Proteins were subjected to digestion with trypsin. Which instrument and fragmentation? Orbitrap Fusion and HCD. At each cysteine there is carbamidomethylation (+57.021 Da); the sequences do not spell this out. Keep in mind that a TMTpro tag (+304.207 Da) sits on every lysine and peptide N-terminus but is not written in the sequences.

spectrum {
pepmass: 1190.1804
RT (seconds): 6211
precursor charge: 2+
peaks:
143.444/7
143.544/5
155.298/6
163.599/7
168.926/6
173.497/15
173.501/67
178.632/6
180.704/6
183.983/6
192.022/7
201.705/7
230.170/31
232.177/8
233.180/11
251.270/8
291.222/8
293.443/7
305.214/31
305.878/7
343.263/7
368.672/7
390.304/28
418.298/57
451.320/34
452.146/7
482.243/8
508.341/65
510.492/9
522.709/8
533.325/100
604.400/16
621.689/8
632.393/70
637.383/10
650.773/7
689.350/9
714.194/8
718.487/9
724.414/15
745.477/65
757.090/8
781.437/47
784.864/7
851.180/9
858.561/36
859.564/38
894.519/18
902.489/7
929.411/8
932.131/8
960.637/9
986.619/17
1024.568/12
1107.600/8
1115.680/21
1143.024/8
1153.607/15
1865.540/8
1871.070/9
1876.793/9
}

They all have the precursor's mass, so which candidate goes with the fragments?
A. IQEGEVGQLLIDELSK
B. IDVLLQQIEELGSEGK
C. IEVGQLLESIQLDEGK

Which one? B, IDVLLQQIEELGSEGK.

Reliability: almost certain, 99%
Peak annotations: y1 (451.320) | y2 (508.341) | y3 (637.383) | y4 (724.414) | y5 (781.437) | y6 (894.519) | b1 (418.298) | b2 (533.325) | b3 (632.393) | b4 (745.477) | b5 (858.561) | b6 (986.619) | a1 (390.304) | a3 (604.400) | whole tag (305.214) | b5 M+1 (859.564)